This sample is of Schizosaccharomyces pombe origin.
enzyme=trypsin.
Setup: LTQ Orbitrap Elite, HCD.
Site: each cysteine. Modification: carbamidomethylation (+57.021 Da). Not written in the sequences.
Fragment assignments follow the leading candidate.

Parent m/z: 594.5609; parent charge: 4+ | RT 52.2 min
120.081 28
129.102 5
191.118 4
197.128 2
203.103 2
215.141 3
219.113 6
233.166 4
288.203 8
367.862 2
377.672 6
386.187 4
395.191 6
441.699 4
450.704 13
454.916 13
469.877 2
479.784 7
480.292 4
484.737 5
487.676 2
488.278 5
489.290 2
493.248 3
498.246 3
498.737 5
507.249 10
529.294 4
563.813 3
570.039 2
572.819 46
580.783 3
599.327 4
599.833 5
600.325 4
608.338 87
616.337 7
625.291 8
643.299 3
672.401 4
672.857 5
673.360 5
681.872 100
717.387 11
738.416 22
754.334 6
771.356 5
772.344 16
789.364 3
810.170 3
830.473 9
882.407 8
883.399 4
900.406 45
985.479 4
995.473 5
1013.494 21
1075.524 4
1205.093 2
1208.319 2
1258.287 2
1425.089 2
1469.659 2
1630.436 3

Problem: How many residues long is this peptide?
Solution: Number of residues: 20.

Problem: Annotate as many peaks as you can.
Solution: 288.20: y2 +IR | 488.28: y4 +AE | 616.34: y5 +Q | 717.39: y6 +T | 830.47: y7 +L | 479.78: y8^2+ +K | 572.82: y10^2+ +GE | 608.34: y11^2+ +A | 681.87: y12^2+ +F | 454.92: y12^3+ | 738.42: y13^2+ +L | 643.30: b5 | 772.34: b6 +E | 900.41: b7 +Q | 450.70: b7^2+ | 1013.49: b8 +L | 507.25: b8^2+ | 580.78: b9^2+ +F | 563.81: y10-18^2+ | 599.33: y11-18^2+ | 599.83: y11-17^2+ | 672.86: y12-18^2+ | 673.36: y12-17^2+ | 191.12: b3-18^2+ | 625.29: b5-18 | 754.33: b6-18 | 377.67: b6-18^2+ | 882.41: b7-18 | 441.70: b7-18^2+ | 995.47: b8-18 | 498.25: b8-18^2+ | 498.74: b8-17^2+ | 215.14: a2 | 219.11: internal FA | 120.08: imm(F)

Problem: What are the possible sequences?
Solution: EIRDEEQLFAGEKLTQAEIR
Certainty: 0.99

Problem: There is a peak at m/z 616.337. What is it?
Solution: Peak at m/z 616.337, assigned y5: the last 5 residues (QAEIR), charge 1+.

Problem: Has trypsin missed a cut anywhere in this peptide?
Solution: Missed sites: 2, after R3 and K13.

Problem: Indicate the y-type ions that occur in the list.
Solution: y2, y4, y5, y6, y7, y8, y10, y11, y12 and y13.

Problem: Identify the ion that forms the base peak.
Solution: m/z 681.872 corresponds to y12^2+, i.e. the last 12 residues (FAGEKLTQAEIR), charge 2+.